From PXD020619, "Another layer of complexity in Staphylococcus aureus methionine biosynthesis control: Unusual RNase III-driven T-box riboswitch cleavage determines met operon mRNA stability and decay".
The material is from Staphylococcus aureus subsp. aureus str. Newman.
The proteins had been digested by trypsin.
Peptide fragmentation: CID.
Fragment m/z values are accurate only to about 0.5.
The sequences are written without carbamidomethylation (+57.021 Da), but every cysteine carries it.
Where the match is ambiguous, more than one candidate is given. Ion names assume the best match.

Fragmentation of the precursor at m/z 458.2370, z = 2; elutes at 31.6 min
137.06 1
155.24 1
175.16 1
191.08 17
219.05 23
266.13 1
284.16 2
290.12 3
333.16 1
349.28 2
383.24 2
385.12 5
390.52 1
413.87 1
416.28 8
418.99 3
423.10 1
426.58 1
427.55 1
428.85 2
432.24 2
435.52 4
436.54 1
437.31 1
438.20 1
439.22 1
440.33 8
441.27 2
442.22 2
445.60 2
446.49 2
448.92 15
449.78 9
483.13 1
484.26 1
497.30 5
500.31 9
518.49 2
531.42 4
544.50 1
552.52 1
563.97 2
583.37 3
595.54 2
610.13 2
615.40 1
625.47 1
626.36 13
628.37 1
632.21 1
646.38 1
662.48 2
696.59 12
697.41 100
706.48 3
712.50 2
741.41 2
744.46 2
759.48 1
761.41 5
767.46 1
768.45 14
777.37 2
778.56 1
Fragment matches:
y4: 497.30
y5: 626.36
y6: 697.41
y7: 768.45
b2: 219.05
b3: 290.12
b7: 761.41
a2: 191.08
Plausible peptides:
  FAAENVEK(+8.01) [99%]
Formula: C34[13C]6H62N8[15N]2O14; Precursor mass error: +0.6 ppm; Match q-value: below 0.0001; Protein match: 2-isopropylmalate synthase (leuA, A6QIQ3); Location: 499-506; Protein's organism: Staphylococcus aureus; Neutral mass: 914.459 Da